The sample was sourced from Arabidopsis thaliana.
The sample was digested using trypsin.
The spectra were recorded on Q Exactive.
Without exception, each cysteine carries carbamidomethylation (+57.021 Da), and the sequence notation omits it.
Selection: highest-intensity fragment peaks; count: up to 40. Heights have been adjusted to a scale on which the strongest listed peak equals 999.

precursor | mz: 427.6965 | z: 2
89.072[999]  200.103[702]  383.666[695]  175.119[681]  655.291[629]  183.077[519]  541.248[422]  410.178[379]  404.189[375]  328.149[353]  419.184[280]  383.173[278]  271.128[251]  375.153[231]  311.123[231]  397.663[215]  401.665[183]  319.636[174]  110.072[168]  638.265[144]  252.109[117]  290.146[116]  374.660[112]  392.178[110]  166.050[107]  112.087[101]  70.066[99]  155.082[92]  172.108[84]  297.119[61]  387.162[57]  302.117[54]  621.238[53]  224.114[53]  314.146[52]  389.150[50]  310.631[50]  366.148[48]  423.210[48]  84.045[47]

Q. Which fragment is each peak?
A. 84.045 = imm. Q-NH3, 110.072 = imm. H, 112.087 = imm. R-NH3, 172.108 = a2, 175.119 = y1, 183.077 = b2-NH3, 200.103 = b2, 224.114 = internal NH-CO, 252.109 = internal NH, 271.128 = y4^2, 290.146 = y2, 297.119 = b3-NH3, 314.146 = b3, 319.636 = y5-NH3^2, 328.149 = y5^2, 383.173 = y6-H2O^2, 383.666 = y6-NH3^2, 387.162 = y3-NH3, 392.178 = y6^2, 404.189 = y3, 419.184 = parent-NH3^2, 541.248 = y4, 638.265 = y5-NH3, 655.291 = y5

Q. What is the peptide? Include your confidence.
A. AQNHNDR - near certain

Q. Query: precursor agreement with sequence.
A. Calc. m/z 427.6968, error -0.7 ppm.

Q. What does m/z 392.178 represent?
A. m/z 392.178 = y6^2; the last 6 residues (QNHNDR), charge 2+.

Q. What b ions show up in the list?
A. b2 and b3.